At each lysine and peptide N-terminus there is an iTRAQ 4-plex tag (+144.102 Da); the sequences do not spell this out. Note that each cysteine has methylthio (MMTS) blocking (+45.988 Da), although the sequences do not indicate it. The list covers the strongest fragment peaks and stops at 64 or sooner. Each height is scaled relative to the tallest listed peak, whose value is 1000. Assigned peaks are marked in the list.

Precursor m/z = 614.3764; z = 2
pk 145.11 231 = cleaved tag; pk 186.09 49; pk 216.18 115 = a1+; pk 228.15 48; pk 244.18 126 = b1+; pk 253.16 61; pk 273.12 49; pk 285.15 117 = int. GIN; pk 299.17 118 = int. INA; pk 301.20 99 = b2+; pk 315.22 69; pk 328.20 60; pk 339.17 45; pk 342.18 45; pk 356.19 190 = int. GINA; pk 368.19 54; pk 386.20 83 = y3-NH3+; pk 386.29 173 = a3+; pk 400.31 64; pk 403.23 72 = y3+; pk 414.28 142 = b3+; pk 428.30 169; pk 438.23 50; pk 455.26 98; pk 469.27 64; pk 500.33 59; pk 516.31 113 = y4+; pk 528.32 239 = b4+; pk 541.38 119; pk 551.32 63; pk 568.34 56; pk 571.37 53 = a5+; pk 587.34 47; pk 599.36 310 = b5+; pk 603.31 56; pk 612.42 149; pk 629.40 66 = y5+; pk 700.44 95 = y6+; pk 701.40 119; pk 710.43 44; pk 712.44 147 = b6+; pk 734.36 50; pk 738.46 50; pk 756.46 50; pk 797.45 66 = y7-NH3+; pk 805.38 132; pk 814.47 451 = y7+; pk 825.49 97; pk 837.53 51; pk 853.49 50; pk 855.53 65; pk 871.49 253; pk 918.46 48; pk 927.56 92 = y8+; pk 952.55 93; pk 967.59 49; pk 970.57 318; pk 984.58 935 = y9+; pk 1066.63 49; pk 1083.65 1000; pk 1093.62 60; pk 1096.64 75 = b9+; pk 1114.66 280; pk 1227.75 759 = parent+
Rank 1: VGINAILRDI
Reliability: confident, 99%
PTMs: only the fixed ones | Elemental formula: C52[13C]3H98N15[15N]O15 | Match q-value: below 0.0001 | Protein: 2,3,4,5-tetrahydropyridine-2,6-dicarboxylate N-succinyltransferase (dapD, A0A2W1K3Z8) | Residues: 265-274 | Species: Acidithiobacillus ferrooxidans | Observed mass: 1226.738 Da | Residues the ladder does not order: R8-D9

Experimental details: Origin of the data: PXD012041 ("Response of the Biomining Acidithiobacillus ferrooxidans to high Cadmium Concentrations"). The biological material was derived from Acidithiobacillus ferrooxidans ATCC 53993. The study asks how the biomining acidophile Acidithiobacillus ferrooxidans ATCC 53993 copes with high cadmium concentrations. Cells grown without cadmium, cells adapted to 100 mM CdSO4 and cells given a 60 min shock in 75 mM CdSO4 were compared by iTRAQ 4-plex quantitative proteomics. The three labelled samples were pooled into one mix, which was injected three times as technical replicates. The peptides result from digestion with trypsin. Spectra were acquired on TripleTOF 5600.